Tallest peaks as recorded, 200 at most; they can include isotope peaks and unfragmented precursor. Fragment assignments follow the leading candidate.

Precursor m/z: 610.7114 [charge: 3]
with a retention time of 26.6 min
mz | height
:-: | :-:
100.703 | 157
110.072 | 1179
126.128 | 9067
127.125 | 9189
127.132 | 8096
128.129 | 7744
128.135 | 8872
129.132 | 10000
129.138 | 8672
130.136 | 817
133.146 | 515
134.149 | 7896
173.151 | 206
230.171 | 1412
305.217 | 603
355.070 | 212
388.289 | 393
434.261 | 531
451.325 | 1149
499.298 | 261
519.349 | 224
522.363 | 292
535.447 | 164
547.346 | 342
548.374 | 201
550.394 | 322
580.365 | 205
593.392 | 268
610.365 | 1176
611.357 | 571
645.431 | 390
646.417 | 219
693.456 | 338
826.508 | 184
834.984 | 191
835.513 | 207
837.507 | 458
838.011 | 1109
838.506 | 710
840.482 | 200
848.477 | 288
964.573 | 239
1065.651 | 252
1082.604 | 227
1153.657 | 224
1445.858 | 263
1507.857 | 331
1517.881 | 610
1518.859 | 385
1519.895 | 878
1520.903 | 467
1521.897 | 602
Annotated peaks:
451.325  y1
522.363  y2
964.573  y6
434.261  b1
305.217  intact tag
126.128  reporter ion
127.125  reporter ion
127.132  reporter ion
128.129  reporter ion
128.135  reporter ion
129.132  reporter ion
129.138  reporter ion
130.136  reporter ion
133.146  reporter ion
134.149  reporter ion
Best match: [TMTpro]-EK[TMTpro]ELEAAK[TMTpro] (very high)
Formula: C63[13C]21H143N13[15N]6O24
Calculated monoisotopic mass: 1829.1080 Da
Precursor mass error: +2.4 ppm
Cleavages seen: 4 of 7
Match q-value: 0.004
Precursor neutral mass: 1829.112 Da
Residues the ladder does not order: E3-A6

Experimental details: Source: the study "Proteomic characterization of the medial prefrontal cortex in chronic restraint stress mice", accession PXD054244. The sample is from Mus musculus. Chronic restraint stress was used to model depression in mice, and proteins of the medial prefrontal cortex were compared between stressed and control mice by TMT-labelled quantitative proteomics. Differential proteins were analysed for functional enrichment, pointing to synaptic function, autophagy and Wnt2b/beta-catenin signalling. The sample: material: medial prefrontal cortex. Protease: trypsin. Spectrometer: Orbitrap Fusion Lumos.